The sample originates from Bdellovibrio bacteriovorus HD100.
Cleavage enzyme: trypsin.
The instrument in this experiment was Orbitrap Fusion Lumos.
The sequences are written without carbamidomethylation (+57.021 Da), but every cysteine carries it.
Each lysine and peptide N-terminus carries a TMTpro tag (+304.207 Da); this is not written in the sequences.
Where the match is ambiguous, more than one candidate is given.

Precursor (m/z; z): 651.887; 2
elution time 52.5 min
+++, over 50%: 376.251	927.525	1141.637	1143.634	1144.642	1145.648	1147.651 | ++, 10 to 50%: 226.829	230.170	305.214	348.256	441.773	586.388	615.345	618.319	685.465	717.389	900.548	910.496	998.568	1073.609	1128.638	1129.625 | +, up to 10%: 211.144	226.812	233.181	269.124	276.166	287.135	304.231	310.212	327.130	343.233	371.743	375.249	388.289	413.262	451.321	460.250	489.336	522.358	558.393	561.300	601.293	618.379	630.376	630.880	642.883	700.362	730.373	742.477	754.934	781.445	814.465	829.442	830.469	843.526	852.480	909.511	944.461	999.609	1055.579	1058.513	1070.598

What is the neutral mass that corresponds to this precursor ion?
Evaluating 2 × (m/z − 1.00728) gives 1301.759 Da.

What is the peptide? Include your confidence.
APLVGTGVER [99%]

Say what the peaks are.
927.525 → y9
376.251 → b1
348.256 → a1
586.388 → b3
305.214 → intact tag
685.465 → b4
618.319 → y6
900.548 → b7
717.389 → y7
910.496 → y9-NH3
642.883 → p-H2O 2+
742.477 → b5
460.250 → y4
830.469 → y8
287.135 → y2-NH3
558.393 → a3
601.293 → y6-NH3
310.212 → int. PLV
909.511 → y9-H2O
843.526 → b6
561.300 → y5
999.609 → b8
700.362 → y7-NH3

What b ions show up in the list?
b1, b3, b4, b5, b6, b7 and b8.